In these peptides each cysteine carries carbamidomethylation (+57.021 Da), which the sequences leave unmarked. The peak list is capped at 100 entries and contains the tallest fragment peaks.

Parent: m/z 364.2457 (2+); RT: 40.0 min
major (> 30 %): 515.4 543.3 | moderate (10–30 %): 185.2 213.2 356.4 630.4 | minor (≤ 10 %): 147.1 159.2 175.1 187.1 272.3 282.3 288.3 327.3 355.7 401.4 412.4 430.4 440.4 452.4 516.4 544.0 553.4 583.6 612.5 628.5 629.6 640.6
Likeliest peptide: VLGGLLR
Estimated probability: 0.50
Could also be: VIVGAIR (0.30); VLVAGLR (0.15)
Fragment assignments (top candidate): y1 = 175.1, y2 = 288.3, y3 = 401.4, y5 = 515.4, y6 = 628.5, b2 = 213.2, b4 = 327.3, b5 = 440.4, b6 = 553.4, a2 = 185.2, y5 M+1 = 516.4, y6 M+1 = 629.6

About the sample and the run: The sample analysed here came from Mus musculus. Sample conditions: run type: fraction series; material: brain; extract: whole proteome, in-gel tryptic digest; fraction: 8. Protein digestion was performed with trypsin. Tandem mass spectra were obtained on LTQ Orbitrap by means of CID fragmentation. Low-resolution MS/MS; allow 0.5 m/z on fragment masses.